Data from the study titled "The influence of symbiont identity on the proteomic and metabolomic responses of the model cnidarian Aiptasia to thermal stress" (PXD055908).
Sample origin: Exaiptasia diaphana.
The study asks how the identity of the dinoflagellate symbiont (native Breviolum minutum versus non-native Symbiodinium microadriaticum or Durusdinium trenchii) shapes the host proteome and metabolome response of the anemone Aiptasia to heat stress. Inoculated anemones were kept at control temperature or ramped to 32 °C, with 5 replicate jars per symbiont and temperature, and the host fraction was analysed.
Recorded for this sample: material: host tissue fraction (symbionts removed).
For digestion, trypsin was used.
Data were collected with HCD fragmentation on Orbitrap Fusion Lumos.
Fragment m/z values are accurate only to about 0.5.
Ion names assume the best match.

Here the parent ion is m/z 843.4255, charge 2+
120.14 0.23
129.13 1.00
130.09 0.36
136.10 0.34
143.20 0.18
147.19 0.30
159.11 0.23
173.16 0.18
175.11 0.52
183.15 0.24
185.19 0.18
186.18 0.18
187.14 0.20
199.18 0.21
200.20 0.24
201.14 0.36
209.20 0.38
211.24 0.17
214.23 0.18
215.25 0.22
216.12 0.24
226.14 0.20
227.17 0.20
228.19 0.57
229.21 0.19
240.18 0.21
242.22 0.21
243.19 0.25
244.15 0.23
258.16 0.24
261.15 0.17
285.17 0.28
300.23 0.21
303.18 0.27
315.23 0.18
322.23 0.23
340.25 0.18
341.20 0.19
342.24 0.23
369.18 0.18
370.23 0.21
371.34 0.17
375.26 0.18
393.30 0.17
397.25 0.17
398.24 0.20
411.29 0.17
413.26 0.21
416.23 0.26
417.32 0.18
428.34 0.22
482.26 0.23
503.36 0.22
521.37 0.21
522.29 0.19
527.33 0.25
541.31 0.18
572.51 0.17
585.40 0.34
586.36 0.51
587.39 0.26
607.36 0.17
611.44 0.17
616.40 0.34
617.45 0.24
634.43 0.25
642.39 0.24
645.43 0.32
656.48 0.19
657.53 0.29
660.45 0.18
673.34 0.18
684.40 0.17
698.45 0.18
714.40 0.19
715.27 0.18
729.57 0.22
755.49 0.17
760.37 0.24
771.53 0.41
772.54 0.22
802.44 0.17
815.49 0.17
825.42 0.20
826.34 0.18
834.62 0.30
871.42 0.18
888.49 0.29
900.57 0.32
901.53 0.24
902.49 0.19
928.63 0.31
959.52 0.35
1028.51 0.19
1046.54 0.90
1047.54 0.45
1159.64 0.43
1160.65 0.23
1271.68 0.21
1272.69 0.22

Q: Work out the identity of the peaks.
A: 175.11 y1 +R | 375.26 y3 +AE | 503.36 y5 +GA | 645.43 y7 +AA | 760.37 y8 +D | 888.49 y9 +Q | 959.52 y10 +A | 1046.54 y11 +S | 1159.64 y12 +L | 1272.69 y13 +L | 228.19 b2 +VQ | 527.33 b5 +ADL | 871.42 y9-NH3 | 1028.51 y11-H2O | 211.24 b2-NH3 | 397.25 b4-NH3 | 200.20 a2 | 834.62 precursor-H2O^2+ | 1047.54 y11 13C | 1160.65 y12 13C

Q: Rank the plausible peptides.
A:
1. VQADLLSAQDAAGAAER (confidence 0.99)

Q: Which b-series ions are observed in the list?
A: b2 and b5.

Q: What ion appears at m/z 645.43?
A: m/z 645.43, ion y7, the last 7 residues (AAGAAER), charge 1+.